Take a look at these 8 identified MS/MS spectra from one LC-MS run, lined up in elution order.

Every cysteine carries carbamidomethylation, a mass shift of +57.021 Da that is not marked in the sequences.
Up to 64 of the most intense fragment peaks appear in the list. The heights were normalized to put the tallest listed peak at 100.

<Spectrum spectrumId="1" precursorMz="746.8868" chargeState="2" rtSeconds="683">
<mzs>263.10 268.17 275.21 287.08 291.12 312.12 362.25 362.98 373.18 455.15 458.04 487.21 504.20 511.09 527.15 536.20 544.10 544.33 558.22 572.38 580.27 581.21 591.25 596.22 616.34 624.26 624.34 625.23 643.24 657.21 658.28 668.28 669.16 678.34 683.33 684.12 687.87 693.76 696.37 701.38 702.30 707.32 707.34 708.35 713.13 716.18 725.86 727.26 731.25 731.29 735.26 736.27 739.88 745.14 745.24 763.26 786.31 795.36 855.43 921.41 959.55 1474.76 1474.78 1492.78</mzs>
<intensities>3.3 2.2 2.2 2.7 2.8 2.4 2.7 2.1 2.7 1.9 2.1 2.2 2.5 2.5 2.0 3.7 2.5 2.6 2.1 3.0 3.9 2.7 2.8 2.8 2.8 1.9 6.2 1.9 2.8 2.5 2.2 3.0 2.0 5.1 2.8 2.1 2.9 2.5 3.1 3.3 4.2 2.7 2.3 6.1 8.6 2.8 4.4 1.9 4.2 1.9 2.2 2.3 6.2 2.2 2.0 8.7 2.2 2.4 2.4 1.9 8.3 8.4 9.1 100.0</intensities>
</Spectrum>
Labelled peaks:
* 275.21 = y2
* 362.25 = y3
* 572.38 = y5
* 959.55 = y9
* 544.33 = y10(2+)
* 624.34 = y11(2+)
* 696.37 = y13(2+)
* 591.25 = b6
* 921.41 = b9
* 1492.78 = prec
Candidate: TGSCKGQTTPISKK
Conf.: 0.90
Modifications: only the fixed ones; Matched intensity: 43%; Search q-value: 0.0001; Taxon: Caulobacter vibrioides; Stretches of unproven order: G2-S3, Q7-T9, P10-I11

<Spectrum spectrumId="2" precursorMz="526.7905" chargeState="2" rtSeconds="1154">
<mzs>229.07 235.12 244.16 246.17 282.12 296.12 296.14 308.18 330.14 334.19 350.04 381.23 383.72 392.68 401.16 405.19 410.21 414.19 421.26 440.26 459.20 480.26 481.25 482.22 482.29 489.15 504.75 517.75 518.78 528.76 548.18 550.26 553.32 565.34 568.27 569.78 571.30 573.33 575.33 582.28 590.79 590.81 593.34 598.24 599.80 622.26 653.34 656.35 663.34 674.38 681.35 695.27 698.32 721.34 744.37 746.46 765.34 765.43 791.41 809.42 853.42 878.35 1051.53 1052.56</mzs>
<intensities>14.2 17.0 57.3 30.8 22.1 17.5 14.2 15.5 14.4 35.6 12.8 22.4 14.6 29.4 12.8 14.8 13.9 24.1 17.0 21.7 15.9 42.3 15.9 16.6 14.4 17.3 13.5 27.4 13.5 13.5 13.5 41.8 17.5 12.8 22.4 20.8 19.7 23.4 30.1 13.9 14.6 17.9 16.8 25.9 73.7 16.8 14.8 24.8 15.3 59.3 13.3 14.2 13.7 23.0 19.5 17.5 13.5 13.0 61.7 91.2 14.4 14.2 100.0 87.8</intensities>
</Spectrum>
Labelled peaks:
* 244.16 = y2
* 573.33 = y5
* 674.38 = y6
* 480.26 = b5
* 593.34 = b6
* 809.42 = b8
* 656.35 = y6-H2O
* 575.33 = b6-H2O
* 791.41 = b8-H2O
Candidate: GAIHTLTDPK
Conf.: 0.90
Modifications: none; Matched intensity: 25%; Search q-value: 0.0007; Taxon: Caulobacter vibrioides; Stretches of unproven order: G1-H4, T7-D8, P9-K10

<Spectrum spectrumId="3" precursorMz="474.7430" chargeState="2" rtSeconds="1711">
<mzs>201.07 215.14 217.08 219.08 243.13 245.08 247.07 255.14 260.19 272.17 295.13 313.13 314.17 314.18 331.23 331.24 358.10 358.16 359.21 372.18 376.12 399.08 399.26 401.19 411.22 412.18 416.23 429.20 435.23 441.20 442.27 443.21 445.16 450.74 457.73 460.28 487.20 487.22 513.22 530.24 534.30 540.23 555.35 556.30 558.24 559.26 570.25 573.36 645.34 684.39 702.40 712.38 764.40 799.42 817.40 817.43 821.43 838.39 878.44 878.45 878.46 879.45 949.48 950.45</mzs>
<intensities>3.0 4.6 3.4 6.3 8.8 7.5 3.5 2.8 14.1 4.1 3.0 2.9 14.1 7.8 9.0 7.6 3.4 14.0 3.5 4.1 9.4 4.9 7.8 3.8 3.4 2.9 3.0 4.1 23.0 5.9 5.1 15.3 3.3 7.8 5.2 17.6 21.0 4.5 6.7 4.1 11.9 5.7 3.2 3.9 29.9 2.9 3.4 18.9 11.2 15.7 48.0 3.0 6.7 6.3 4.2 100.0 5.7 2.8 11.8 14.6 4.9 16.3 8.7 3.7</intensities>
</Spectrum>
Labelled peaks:
* 260.19 = y2
* 331.24 = y3
* 460.28 = y4
* 573.36 = y5
* 702.40 = y6
* 817.43 = y7
* 376.12 = b3
* 442.27 = y4-H2O
* 555.35 = y5-H2O
* 684.39 = y6-H2O
* 799.42 = y7-H2O
* 358.10 = b3-H2O
* 219.08 = a2
* 215.14 = int EL-CO
* 217.08 = int DE-CO
* 243.13 = int EL
* 245.08 = int DE
* 372.18 = int ELE
* 443.21 = int ELEA
* 487.20 = int DELE
Candidate: MDELEAIK
Conf.: 0.90
Modifications: none; Matched intensity: 51%; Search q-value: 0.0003; Taxon: Caulobacter vibrioides; Stretches of unproven order: I7-K8

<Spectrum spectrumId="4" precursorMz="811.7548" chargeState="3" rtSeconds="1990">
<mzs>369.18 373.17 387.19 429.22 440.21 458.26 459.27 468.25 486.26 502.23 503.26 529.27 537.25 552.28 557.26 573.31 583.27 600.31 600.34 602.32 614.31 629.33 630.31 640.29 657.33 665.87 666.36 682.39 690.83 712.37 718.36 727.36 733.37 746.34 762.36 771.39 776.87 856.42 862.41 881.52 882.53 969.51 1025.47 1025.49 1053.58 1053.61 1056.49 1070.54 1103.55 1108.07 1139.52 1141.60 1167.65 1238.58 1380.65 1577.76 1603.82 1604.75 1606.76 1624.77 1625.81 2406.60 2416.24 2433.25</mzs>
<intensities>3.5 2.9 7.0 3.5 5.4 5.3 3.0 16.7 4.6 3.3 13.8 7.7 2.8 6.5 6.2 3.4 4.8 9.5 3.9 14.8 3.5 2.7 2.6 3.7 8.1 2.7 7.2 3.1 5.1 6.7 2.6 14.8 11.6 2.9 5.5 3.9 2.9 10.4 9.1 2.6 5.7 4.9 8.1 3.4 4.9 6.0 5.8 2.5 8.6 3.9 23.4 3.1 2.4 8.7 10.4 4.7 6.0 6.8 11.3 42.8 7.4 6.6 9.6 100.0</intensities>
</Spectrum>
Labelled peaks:
* 600.34 = y5
* 881.52 = y8
* 1053.61 = y10
* 1167.65 = y11
* 665.87 = y12(2+)
* 429.22 = b4
* 712.37 = b7
* 1103.55 = b10
* 552.28 = b10(2+)
* 1380.65 = b12
* 690.83 = b12(2+)
* 776.87 = b14(2+)
* 486.26 = b9-NH3(2+)
* 1606.76 = b15-NH3
* 2433.25 = prec
Candidate: NASRPSVYLDYNATAPLRPEAK
Conf.: 0.90
Modifications: none; Matched intensity: 33%; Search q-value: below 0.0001; Taxon: Caulobacter vibrioides; Stretches of unproven order: N1-R4, P5-V7, Y8-D10, A13-T14, A15-L17, R18-K22

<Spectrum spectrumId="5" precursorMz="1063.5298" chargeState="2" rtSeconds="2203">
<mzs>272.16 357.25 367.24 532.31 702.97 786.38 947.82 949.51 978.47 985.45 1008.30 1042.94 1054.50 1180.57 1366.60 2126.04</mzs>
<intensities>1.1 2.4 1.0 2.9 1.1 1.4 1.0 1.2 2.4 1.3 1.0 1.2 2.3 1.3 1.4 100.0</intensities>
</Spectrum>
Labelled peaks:
* 949.51 = y8
* 1180.57 = y10
* 978.47 = y17(2+)
* 272.16 = b3
* 532.31 = b5
* 367.24 = b4-H2O
* 2126.04 = prec
Candidate: VATLFIDADACPVKDEAYK
Conf.: 0.90
Modifications: only the fixed ones; Matched intensity: 89%; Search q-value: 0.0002; Taxon: Caulobacter vibrioides; Stretches of unproven order: V1-A2, L4-F5, I6-D9, A10-C11, P12-K19

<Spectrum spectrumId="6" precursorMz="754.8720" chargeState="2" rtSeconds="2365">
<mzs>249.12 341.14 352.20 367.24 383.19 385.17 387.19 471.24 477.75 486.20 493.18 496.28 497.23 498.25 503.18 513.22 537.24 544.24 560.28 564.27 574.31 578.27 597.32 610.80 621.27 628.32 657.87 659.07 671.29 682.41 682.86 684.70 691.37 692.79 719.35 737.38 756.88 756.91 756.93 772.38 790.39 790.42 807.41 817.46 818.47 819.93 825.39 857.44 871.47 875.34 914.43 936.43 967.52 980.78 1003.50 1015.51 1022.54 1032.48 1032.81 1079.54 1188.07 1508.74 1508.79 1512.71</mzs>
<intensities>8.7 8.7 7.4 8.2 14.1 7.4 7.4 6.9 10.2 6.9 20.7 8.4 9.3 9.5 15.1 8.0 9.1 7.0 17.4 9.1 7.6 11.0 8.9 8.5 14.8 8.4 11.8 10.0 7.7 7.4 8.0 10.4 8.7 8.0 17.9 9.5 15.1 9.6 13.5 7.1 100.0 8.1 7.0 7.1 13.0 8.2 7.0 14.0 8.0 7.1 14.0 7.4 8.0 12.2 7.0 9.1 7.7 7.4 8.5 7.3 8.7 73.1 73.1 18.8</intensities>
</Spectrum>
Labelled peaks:
* 790.39 = y7
* 249.12 = b2
* 493.18 = b4
* 772.38 = y7-H2O
* 387.19 = y7-NH3(2+)
* 1508.74 = prec
Candidate: TFEDLIGQEAMVR
Conf.: 0.90
Modifications: none; Matched intensity: 26%; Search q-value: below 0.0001; Taxon: Caulobacter vibrioides; Stretches of unproven order: T1-F2, E3-D4, G7-R13

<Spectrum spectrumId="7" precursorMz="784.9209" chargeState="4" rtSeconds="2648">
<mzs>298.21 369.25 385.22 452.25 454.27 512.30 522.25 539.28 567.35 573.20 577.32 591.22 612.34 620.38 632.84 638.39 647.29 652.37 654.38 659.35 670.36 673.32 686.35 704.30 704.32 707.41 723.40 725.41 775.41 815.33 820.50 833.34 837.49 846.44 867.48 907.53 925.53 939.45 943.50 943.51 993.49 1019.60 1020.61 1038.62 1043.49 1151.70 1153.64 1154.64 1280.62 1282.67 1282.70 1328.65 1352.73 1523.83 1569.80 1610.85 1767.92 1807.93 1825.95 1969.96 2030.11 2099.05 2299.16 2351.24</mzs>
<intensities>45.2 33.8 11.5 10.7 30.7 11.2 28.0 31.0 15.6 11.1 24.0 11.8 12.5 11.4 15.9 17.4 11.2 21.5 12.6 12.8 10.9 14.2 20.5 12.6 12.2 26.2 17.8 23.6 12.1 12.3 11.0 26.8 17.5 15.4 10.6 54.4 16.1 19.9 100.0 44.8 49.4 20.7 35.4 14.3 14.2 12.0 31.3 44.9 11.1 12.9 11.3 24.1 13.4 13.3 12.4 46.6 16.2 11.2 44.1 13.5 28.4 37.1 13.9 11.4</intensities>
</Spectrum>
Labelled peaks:
* 385.22 = y3
* 775.41 = y6
* 846.44 = y7
* 943.50 = y8
* 1153.64 = y10
* 577.32 = y10(2+)
* 1282.67 = y11
* 1523.83 = y14
* 1610.85 = y15
* 1825.95 = y18
* 993.49 = y19(2+)
* 2099.05 = y20
* 2299.16 = y22
* 298.21 = b3
* 369.25 = b4
* 567.35 = b6
* 638.39 = b7
* 725.41 = b8
* 925.53 = b10
* 1038.62 = b11
* 1151.70 = b12
* 632.84 = y11-H2O(2+)
* 1807.93 = y18-H2O
* 620.38 = b7-H2O
* 707.41 = b8-H2O
* 820.50 = b9-H2O
* 907.53 = b10-H2O
* 1020.61 = b11-H2O
Candidate: LAIAPTASISIICGGTSAGIEPIPANIYTHK
Conf.: 0.99
Modifications: only the fixed ones; Matched intensity: 54%; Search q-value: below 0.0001; Taxon: Caulobacter vibrioides; Stretches of unproven order: L1-I3, P5-T6, G14-T16, A18-I20, P22-I23, N26-Y28, T29-K31

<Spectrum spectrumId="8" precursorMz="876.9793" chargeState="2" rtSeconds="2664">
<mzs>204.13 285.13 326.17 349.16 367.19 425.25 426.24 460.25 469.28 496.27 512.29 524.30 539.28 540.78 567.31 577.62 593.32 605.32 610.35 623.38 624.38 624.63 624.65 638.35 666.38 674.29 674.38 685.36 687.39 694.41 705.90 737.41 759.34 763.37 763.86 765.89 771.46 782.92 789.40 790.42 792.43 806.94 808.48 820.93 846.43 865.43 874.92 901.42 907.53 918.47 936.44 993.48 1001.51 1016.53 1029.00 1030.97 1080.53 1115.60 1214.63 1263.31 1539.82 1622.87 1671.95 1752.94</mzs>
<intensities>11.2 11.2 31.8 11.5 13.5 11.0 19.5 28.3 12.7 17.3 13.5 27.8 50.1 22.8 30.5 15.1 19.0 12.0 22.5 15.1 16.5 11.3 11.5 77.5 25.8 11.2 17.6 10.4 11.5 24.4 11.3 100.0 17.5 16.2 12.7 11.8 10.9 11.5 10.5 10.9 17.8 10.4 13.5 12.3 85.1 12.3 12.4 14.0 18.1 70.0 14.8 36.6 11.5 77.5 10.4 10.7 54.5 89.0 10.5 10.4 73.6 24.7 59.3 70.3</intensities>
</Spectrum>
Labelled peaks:
* 460.25 = y4
* 674.38 = y6
* 789.40 = y7
* 846.43 = y8
* 1016.53 = y10
* 1115.60 = y11
* 1539.82 = y15
* 539.28 = b6
* 638.35 = b7
* 737.41 = b8
* 907.53 = b10
* 610.35 = a7
* 1752.94 = prec
* 326.17 = int PDL
* 524.30 = int PDLVV
* 623.38 = int PDLVVV
Candidate: AAAPDLVVVAGDLTLDGR
Conf.: 0.90
Modifications: none; Matched intensity: 48%; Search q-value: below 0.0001; Taxon: Caulobacter vibrioides; Stretches of unproven order: P4-L6, V9-A10, L13-T14, L15-R18

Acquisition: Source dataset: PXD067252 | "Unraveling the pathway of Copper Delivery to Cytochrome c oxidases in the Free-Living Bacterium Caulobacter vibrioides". The biological source of the sample is Caulobacter vibrioides NA1000. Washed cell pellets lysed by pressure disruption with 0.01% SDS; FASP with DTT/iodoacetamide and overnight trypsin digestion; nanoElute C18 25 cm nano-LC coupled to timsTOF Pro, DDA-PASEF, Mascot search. Recorded for this sample: strain: NA1000; material: whole cells. The protein sample was treated with trypsin for digestion. Spectrometer: timsTOF Pro.